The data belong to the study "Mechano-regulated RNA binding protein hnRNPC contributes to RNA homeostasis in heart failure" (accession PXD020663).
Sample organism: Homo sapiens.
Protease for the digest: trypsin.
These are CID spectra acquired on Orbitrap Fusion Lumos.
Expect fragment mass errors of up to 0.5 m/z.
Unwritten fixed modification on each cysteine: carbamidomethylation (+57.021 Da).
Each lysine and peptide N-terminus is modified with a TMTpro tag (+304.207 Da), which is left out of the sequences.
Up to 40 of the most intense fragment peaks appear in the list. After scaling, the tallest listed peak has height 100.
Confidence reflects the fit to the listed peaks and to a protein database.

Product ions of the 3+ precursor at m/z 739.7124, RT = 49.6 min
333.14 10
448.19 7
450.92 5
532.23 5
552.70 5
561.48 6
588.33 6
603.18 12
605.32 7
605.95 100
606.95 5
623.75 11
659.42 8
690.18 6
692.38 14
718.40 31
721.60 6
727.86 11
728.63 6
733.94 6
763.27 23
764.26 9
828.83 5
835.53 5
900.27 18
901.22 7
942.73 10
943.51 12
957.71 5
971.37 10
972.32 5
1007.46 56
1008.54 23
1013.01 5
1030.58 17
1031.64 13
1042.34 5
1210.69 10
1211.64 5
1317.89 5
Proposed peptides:
1. GVAASTTDPAAAHAMLDSAR | confident
Modifications: only the fixed ones; Explained intensity: 77%; Cleavages seen: 12 of 19; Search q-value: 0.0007; Protein match: Talin-2 (TLN2, Q9Y4G6); Organism: Homo sapiens; Residues whose order the peaks leave open: G1-A3, T6-D8, P9-A10, S18-R20
Peak annotations: y3 = 333.14 | y4 = 448.19 | y5 = 561.48 | y6 = 692.38 | y7 = 763.27 | y8 = 900.27 | y8^2 = 450.92 | y9 = 971.37 | y10 = 1042.34 | y12 = 1210.69 | y12^2 = 605.95 | b3 = 532.23 | b4 = 603.18 | b5 = 690.18 | b8 = 1007.46 | b10^2 = 588.33 | b11^2 = 623.75 | b12 = 1317.89 | b12^2 = 659.42 | b13^2 = 727.86 | b15^2 = 828.83 | b17^2 = 942.73 | b19-H2O^2 = 1013.01 | precursor-H2O^3 = 733.94 | y8 iso1 = 901.22 | y9 iso1 = 972.32 | b8 iso1 = 1008.54 | y12 iso1 = 1211.64